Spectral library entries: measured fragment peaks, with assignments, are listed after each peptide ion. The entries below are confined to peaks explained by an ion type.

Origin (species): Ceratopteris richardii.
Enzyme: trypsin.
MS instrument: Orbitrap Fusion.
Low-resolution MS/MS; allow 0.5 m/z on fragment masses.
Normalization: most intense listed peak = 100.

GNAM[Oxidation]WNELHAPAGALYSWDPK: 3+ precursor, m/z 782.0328
638.2/29 "y(12)^2+"
719.1/58 "b(14)^2+"
725.2/27 "y(19)^3+"
795.3/54 "y(6)"
828.0/40 "y(15)^2+"
857.2/39 "b(16)^2+"
885.1/35 "y(16)^2+"
978.1/100 "y(17)^2+"
1051.1/65 "b(19)^2+"
1087.2/34 "y(19)^2+"
Estimated confidence: secure